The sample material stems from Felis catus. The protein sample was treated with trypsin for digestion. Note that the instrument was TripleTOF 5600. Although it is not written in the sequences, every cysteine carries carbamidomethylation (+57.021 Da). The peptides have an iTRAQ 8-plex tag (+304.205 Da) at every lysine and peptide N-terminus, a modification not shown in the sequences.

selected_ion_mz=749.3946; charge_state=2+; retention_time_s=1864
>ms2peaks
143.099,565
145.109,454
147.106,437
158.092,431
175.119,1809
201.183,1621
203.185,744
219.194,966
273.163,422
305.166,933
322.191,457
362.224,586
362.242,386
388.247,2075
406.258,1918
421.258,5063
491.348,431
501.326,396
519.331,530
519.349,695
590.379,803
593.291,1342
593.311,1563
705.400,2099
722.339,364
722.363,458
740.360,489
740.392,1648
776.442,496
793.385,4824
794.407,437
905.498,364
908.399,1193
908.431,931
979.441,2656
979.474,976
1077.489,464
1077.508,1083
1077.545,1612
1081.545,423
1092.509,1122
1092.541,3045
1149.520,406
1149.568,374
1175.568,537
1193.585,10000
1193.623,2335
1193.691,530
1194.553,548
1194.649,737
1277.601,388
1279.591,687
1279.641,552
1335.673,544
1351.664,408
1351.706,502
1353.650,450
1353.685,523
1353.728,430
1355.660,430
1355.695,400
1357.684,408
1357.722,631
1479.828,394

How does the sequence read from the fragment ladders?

Precursor neutral mass is 1496.775 Da (m/z 749.3946, charge state 2+).

For the y series, read from the C-terminus and start from water plus a proton (19.018):
y1 175.119: +156.101 = R
y2 322.191: +147.072 = F
y3 421.258: +99.067 = V
y5 593.311: +172.053 = maybe D + G; order not shown
y6 722.339: +129.028 = E
y7 793.385: +71.046 = A
y8 908.399: +115.014 = D
y9 979.441: +71.042 = A
y10 1092.541: +113.100 = L/I
From the final y ion to the whole peptide (MH+): 405.24 = T with the terminal +304.21

b series | from N-terminus | start H+ (1.007):
b1 406.258: +405.251 = T with the terminal +304.21
b2 519.349: +113.091 = L/I
b3 590.379: +71.030 = A
b4 705.400: +115.021 = D
b5 776.442: +71.042 = A
b6 905.498: +129.056 = E
b8 1077.545: +172.047 = maybe D + G; order not shown
Difference between MH+ less water and the last b ion: 402.23 = a stretch of undetermined residues

Reading, N- to C-terminus: TLADAE[gap 172.047]VFR (unresolved stretches are given as masses). L is written for L/I.

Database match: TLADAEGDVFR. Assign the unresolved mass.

172.047 Da is GD, whose residues add up to 172.048.
Peptide mass: 1496.778 Da (calculated).

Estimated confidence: 99%
Fragment assignments:
  175.119 y1 +R
  322.191 y2 +F
  421.258 y3 +V
  593.311 y5 +GD
  722.339 y6 +E
  793.385 y7 +A
  908.399 y8 +D
  979.441 y9 +A
  1092.541 y10 +L
  406.258 b1 +T
  519.349 b2 +L
  590.379 b3 +A
  705.400 b4 +D
  776.442 b5 +A
  905.498 b6 +E
  1077.545 b8 +GD
  158.092 y1-17
  305.166 y2-17
  501.326 b2-18
  491.348 a2
  740.392 precursor-18^2+